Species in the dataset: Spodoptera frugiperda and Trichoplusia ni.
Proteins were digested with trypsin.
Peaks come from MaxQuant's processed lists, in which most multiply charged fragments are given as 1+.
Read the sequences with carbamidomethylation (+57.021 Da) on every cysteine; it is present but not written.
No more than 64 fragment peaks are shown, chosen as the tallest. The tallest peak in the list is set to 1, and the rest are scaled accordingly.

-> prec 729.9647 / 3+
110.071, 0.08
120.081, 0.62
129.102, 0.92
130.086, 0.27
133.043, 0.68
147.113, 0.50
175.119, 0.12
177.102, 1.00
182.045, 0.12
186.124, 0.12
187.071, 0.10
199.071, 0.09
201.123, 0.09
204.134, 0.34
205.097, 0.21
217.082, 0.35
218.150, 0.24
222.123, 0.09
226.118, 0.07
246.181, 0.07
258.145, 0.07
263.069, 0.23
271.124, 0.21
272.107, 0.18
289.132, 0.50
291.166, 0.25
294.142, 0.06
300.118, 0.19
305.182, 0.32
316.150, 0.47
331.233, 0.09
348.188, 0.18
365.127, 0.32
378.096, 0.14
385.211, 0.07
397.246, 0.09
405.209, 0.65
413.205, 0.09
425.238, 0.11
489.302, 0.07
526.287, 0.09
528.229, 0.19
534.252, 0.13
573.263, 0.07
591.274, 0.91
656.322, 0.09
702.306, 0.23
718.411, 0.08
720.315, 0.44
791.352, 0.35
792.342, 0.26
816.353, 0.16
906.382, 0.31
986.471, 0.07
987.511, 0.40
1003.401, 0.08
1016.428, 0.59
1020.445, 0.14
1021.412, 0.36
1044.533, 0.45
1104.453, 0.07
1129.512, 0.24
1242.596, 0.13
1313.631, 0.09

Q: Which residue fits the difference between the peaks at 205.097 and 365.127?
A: The gap equals 160.030 and corresponds to cysteine (C) with carbamidomethylation, which has a residue mass of 160.031.

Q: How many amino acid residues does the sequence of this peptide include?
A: Length: 21 residues.

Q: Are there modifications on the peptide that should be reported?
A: Yes, it is modified: oxidation on M10.

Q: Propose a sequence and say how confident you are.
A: GFCKPSDLDM[+15.9949]DDAEGEGGSGK
Estimated confidence: 99%

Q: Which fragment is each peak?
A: immonium F at 120.081 | y1-H2O at 129.102 | y1-NH3 at 130.086 | immonium C(cam) at 133.043 | y1 at 147.113 | a2 at 177.102 | y2-H2O at 186.124 | int DA at 187.071 | y2 at 204.134 | b2 at 205.097 | int DM[+15.9949] at 263.069 | int CK at 289.132 | y3 at 291.166 | int PSD at 300.118 | int SDL at 316.150 | y4 at 348.188 | b3 at 365.127 | int DM[+15.9949]D at 378.096 | y5 at 405.209 | int PSDL at 413.205 | int PSDLD at 528.229 | y6 at 534.252 | y7-H2O at 573.263 | y7 at 591.274 | y8-H2O at 702.306 | y8 at 720.315 | y9 at 791.352 | y10 at 906.382 | b9 at 1020.445 | y11 at 1021.412

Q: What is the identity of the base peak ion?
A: m/z 177.102: a2, the first 2 residues (GF), charge 1+, minus CO.

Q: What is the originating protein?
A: Midasin (LOC118265815, A0A9R0DP61, Spodoptera frugiperda), residues 4450 to 4470 (not unique: other genes encoding it, 1).

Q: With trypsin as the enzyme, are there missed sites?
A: None were missed.